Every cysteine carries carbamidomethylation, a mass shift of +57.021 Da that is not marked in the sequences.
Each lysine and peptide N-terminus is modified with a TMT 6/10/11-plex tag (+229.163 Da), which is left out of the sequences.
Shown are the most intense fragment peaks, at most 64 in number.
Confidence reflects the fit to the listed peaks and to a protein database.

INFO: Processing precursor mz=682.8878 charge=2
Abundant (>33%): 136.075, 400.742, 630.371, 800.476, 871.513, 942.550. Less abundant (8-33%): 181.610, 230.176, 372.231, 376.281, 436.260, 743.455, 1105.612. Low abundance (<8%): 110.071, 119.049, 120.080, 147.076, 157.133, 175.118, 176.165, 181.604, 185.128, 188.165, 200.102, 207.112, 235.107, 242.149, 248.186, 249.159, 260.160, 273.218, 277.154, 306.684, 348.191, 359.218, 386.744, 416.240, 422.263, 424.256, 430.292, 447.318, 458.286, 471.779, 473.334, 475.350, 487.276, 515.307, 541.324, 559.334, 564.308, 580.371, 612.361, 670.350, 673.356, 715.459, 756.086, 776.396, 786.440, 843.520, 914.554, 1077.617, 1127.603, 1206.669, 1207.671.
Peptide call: EVTALGAAYLAG
Confidence in the match: 99%
Modifications: only the fixed ones; Formula: C59[13C]4H102N13[15N]O19; Theoretical neutral mass: 1363.7550 Da; Precursor error: +4.4 ppm; Bond coverage: 10 of 11; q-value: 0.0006; Protein match: Glycerol kinase (glpK, P0A6F4); Position in protein: 438-449; Specificity: one end was not made by the enzyme
Peak assignments: Imm-Y at 136.075, y2 at 147.076, int(AL-CO) at 157.133, int(AL) at 185.128, int(GAA) at 200.102, int(AY-CO) at 207.112, int(AY) at 235.107, y3-H2O at 242.149, int(YL-CO) at 249.159, y3 at 260.160, int(YL) at 277.154, b1 at 359.218, a2 at 430.292, b2 at 458.286, b3-H2O at 541.324, b3 at 559.334, b4-H2O at 612.361, b4 at 630.371, a5 at 715.459, b5 at 743.455, b6 at 800.476, a7 at 843.520, b7 at 871.513, a8 at 914.554, b8 at 942.550, a9 at 1077.617, b9 at 1105.612

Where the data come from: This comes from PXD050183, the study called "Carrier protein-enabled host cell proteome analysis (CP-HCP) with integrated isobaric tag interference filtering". The sample under study is from Escherichia coli. Recorded for this sample: strain: DH5-alpha; material: cell lysate digest; medium: LB broth. Digestion of the proteins employed trypsin. The instrument was Orbitrap Fusion, and the fragmentation method was HCD.